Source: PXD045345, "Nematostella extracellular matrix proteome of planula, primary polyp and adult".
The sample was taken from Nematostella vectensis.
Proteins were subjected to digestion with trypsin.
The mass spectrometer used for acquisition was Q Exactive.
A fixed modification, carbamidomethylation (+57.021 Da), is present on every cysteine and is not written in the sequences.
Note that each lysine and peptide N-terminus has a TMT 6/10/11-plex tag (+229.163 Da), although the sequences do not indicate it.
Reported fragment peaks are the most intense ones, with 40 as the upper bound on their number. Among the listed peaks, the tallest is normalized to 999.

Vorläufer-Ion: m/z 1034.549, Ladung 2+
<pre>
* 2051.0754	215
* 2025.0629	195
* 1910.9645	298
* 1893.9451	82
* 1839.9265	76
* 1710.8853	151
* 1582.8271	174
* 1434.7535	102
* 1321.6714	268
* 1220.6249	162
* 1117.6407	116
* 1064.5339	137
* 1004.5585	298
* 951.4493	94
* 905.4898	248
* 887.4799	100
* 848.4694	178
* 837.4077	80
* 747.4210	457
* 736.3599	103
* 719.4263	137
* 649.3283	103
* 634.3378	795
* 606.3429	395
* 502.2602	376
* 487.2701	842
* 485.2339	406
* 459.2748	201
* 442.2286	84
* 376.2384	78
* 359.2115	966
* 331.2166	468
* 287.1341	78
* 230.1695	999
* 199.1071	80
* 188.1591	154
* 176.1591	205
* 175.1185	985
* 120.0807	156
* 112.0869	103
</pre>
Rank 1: EQFITGVLNTSFPTER (99%)
Modified residues: only the fixed ones | Formula: C90[13C]4H147N22[15N]O29 | Calculated monoisotopic mass: 2067.0840 Da | Share of listed intensity explained: 85% | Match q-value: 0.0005 | From protein: Microtubule-actin cross-linking factor 1 (NEMVEDRAFT_v1g189121, A7SF35) | Position in protein: 1229-1244 | Protein's organism: Nematostella vectensis | Order taken from the database: P13-E15
Peak identities:
230.1695  cleaved tag
175.1185  y1
359.2115  b1
487.2701  b2
634.3378  b3
331.2166  a1
747.4210  b4
485.2339  y4-NH3
606.3429  a3
502.2602  y4
1004.5585  b7
1321.6714  y12
905.4898  b6
459.2748  a2
848.4694  b5
1220.6249  y11
120.0807  immonium F
719.4263  a4
1064.5339  y9
1117.6407  b8
649.3283  y5
112.0869  immonium R-NH3
736.3599  y6
1434.7535  y13
887.4799  b6-H2O
951.4493  y8
199.1071  int(PT)
837.4077  y7
287.1341  y2-NH3